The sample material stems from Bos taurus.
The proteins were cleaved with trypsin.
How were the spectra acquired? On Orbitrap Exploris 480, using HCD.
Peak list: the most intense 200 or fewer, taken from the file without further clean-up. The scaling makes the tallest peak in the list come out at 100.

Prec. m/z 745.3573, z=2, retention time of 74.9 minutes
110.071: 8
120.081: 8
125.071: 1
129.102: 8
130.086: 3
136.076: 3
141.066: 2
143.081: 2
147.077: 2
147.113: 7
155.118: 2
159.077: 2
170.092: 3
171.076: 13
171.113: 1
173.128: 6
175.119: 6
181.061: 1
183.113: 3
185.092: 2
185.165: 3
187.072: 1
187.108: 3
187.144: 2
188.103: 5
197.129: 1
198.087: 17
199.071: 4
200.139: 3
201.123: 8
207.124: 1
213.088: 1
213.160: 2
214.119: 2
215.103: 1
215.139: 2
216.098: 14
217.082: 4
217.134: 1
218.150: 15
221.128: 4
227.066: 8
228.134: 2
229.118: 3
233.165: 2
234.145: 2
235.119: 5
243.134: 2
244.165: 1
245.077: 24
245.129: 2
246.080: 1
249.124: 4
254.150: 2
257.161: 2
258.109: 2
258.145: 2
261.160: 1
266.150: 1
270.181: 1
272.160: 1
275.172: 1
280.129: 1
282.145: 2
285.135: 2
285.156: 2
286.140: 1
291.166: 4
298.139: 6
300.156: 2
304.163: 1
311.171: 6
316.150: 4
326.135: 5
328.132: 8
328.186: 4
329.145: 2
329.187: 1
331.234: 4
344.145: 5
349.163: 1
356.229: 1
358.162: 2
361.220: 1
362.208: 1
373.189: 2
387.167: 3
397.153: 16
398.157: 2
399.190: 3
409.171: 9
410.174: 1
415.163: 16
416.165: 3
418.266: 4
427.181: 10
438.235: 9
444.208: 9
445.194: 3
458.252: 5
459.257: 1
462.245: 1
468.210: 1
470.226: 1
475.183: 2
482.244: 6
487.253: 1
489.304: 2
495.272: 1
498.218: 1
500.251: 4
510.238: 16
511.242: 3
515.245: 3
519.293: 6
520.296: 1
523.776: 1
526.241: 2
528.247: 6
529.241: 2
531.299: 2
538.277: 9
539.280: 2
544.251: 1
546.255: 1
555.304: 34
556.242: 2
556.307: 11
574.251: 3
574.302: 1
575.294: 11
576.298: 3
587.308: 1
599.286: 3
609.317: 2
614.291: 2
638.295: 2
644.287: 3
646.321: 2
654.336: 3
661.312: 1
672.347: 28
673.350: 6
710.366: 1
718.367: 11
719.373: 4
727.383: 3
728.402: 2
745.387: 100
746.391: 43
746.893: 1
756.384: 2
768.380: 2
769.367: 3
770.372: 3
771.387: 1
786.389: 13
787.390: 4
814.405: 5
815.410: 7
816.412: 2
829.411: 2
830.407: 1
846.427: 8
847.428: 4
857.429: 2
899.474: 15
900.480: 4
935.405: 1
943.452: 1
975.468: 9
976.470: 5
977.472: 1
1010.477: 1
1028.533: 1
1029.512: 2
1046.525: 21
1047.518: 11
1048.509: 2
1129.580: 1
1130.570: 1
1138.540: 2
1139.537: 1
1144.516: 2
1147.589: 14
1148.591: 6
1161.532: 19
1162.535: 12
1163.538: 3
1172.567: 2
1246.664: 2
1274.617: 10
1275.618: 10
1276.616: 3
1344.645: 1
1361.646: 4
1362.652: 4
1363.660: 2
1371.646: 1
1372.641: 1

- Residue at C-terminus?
  The residue is arginine (R).

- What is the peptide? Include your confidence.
  (cam)-ASLDAEQYPPWR
Confidence: fairly high

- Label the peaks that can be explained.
  Y immonium 136.076
y1 175.119
a2 188.103
b2-H2O 198.087
b2 216.098
internal SLD-H2O 298.139
internal LDA 300.156
b3-H2O 311.171
internal SLD 316.150
internal AEQ 329.145
b4 444.208
y3 458.252
y3 isotope 459.257
a5 487.253
b5 515.245
y4-NH3 538.277
y4-NH3 isotope 539.280
internal YPPW 544.251
y4 555.304
y4 isotope 556.307
b6 644.287
y5 718.367
y5 isotope 719.373
y6 846.427
y6 isotope 847.428
b8 935.405
y7 975.468
y7 isotope 976.470
y7 2nd isotope 977.472
y9-NH3 1144.516
y9 1161.532
y9 isotope 1162.535
y9 2nd isotope 1163.538
y10 1274.617
y10 isotope 1275.618
y10 2nd isotope 1276.616
y11 1361.646
y11 isotope 1362.652
y11 2nd isotope 1363.660